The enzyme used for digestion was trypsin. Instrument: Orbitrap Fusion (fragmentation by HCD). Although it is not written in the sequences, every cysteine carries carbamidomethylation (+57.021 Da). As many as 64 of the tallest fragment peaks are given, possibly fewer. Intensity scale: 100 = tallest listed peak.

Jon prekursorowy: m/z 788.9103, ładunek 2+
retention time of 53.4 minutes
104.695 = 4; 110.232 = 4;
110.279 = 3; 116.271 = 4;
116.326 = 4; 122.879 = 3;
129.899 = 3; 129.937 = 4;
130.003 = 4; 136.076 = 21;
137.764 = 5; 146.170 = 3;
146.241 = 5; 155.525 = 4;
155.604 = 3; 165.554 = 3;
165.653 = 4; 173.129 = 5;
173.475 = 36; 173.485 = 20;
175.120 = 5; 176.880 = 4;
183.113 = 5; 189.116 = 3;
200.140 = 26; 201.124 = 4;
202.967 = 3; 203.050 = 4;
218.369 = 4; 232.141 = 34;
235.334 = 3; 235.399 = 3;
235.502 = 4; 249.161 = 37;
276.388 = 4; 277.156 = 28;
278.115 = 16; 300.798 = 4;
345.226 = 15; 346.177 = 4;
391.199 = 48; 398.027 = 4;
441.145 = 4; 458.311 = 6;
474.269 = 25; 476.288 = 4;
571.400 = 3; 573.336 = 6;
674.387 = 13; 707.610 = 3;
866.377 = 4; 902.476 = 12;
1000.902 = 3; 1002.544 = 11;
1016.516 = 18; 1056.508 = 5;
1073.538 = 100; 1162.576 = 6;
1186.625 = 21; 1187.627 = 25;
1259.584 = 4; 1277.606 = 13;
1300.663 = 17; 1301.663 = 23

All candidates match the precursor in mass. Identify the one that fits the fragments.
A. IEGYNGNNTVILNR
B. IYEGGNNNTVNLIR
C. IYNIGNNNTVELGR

Answer: C, IYNIGNNNTVELGR.

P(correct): 99%
Assigned peaks: [(1073.538, "y10+"), (391.199, "b3+"), (249.161, "a2+"), (232.141, "y2+"), (277.156, "b2+"), (1187.627, "y11+ 13C"), (474.269, "y4+"), (1301.663, "y12+ 13C"), (1186.625, "y11+"), (136.076, "imm. Y"), (1016.516, "y9+"), (1300.663, "y12+"), (278.115, "int. YN"), (345.226, "y3+"), (674.387, "y6+"), (902.476, "y8+"), (573.336, "y5+"), (175.120, "y1+"), (1056.508, "y10-NH3+"), (173.129, "int. TV-CO"), (183.113, "int. TV-H2O"), (201.124, "int. TV")]